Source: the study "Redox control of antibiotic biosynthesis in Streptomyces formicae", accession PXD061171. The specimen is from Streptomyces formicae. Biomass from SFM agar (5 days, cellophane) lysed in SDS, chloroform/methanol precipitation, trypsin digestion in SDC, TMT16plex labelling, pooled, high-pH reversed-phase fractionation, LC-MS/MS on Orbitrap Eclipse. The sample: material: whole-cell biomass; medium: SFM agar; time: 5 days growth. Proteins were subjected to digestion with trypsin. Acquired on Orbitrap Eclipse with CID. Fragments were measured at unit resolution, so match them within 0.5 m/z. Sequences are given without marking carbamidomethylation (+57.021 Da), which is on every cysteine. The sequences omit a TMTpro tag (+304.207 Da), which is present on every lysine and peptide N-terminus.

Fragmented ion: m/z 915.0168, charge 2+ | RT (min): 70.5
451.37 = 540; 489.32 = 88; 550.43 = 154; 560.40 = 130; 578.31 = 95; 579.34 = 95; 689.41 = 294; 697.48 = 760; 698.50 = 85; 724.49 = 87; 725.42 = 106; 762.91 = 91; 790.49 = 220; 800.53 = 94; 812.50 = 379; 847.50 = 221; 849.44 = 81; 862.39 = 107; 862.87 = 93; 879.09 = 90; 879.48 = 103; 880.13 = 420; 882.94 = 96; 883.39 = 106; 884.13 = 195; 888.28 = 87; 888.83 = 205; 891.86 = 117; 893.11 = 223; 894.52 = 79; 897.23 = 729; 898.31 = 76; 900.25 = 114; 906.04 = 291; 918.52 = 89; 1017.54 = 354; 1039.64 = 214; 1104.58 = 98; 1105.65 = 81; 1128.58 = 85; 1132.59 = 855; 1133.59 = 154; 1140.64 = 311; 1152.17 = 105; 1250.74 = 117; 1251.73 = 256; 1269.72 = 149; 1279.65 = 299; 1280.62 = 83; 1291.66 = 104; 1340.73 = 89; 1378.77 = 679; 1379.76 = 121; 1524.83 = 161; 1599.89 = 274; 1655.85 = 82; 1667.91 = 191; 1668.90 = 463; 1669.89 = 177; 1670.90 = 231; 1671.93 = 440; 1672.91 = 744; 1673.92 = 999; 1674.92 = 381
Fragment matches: 451.37 y1+, 550.43 y2+, 697.48 y3+, 812.50 y4+, 1039.64 y7+, 1140.64 y8+, 1269.72 y9+, 1340.73 y10+, 489.32 b2+, 560.40 b3+, 689.41 b4+, 790.49 b5+, 847.50 b6+, 918.52 b7+, 1017.54 b8+, 1132.59 b9+, 1279.65 b10+, 1378.77 b11+, 894.52 y5-NH3+, 1251.73 y9-H2O+, 1104.58 a9+, 906.04 parent-H2O++, 698.50 y3+ isotope, 1133.59 b9+ isotope, 1280.62 b10+ isotope, 1379.76 b11+ isotope
Top hit: PSAETGAVDFVK, near certain
Mods: only the fixed ones; Elemental formula: C70[13C]14H135N15[15N]4O25; Theoretical neutral mass: 1828.0228 Da; Precursor error: -2.0 ppm; Bonds covered: 10 of 11; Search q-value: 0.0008; Protein match: Outer membrane stress sensor protease DegS (KY5_2774, A0A291Q840); Protein positions: 175-186; Organism: Streptomyces formicae